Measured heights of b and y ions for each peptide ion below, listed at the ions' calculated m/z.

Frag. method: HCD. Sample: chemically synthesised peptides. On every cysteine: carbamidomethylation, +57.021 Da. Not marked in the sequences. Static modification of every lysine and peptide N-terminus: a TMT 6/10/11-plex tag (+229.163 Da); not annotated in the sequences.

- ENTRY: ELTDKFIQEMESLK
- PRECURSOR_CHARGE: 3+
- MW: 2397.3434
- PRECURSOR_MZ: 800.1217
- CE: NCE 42
    m/z (Th)            I          ion
--------------------------------------
     359.213          609           b1
     376.276          999           y1
     472.297          240           b2
     489.360          270           y2
     523.318          360         b5++
     573.345          150           b3
     576.392          420           y3
     596.853          410         b6++
     653.395          230         b7++
     688.371          619           b4
     705.434          260           y4
     717.424          270         b8++
     781.945          250         b9++
     836.475          220           y5
     855.997          110        y10++
     911.987          110        b11++
     955.503           60        b12++
     965.518          140           y6
    1020.576           70        y13++
    1045.629           40           b5
    1093.576          110           y7
    1192.698           50           b6
    1206.660           80           y8
    1305.782           20           b7
    1353.729           30           y9

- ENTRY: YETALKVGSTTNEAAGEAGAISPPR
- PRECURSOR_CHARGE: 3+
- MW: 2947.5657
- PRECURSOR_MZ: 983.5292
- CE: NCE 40
    m/z (Th)            I          ion
--------------------------------------
     175.119          811           y1
     272.172          212           y2
     369.224          764           y3
     393.234          552           b1
     456.257          388           y4
     522.276          835           b2
     569.341          235           y5
     582.855          764         b6++
     623.324          470           b3
     632.389          400         b7++
     660.900          400         b8++
     694.361          611           b4
     697.399          306           y7
     704.416          400         b9++
     754.940          376        b10++
     768.436          999           y8
     807.445          482           b5
     862.485          599        b12++
     897.479          999           y9
     927.006          752        b13++
     954.500          517          y10
     962.525          729        b14++
    1025.537          599          y11
    1026.554          470        b16++
    1091.076          223        b17++
    1096.575          611          y12
    1164.703          247           b6
    1225.617          306          y13
    1339.660          282          y14
    1440.708          212          y15
    1685.809          470          y18

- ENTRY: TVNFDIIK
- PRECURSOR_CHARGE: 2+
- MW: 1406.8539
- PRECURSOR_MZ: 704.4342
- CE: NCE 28
    m/z (Th)            I          ion
--------------------------------------
     331.218          420           b1
     376.276          739           y1
     430.286          500           b2
     489.360          260           y2
     544.329          200           b3
     602.444          999           y3
     691.398          180           b4
     717.471          280           y4
     806.425          669           b5
     864.539          270           y5
     919.509          150           b6
     978.582          250           y6
    1032.593          210           b7
    1077.651          150           y7

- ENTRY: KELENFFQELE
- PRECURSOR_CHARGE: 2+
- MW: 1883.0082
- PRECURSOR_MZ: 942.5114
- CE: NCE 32
    m/z (Th)            I          ion
--------------------------------------
     148.060           80           y1
     261.145           90           y2
     390.187           20           y3
     518.246           40           y4
     536.824          250         b5++
     587.428           40           b1
     610.358          539         b6++
     665.314           10           y5
     683.892          500         b7++
     716.471           50           b2
     747.922          779         b8++
     812.443          999         b9++
     829.555           30           b3
     868.985          160        b10++
     958.597           50           b4
    1072.640           70           b5
    1219.709           70           b6
    1366.777           60           b7
    1494.836           20           b8

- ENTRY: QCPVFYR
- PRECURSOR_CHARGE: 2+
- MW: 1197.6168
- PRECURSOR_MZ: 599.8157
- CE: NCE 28
    m/z (Th)            I          ion
--------------------------------------
     175.119          999           y1
     338.182           90           y2
     358.229          589           b1
     485.251           90           y3
     518.259          699           b2
     681.372          470           y5
     714.381          809           b4
     841.403          569           y6
     861.449          649           b5
    1024.512          360           b6

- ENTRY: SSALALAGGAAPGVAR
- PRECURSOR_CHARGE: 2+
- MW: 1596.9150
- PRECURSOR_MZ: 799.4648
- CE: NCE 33
    m/z (Th)            I          ion
--------------------------------------
     175.119          669           y1
     246.156           90           y2
     317.202          370           b1
     404.234          450           b2
     475.271          909           b3
     499.299          360           y5
     570.336          110           y6
     588.355          849           b4
     641.373           60           y7
     659.393          999           b5
     698.394          110           y8
     755.416          470           y9
     772.477          729           b6
     826.453          779          y10
     843.514          260           b7
     900.535          190           b8
     939.537          370          y11
     957.557          240           b9
    1010.574          589          y12
    1028.594          250          b10
    1099.631          250          b11
    1123.658          240          y13
    1194.695          220          y14
    1281.727          260          y15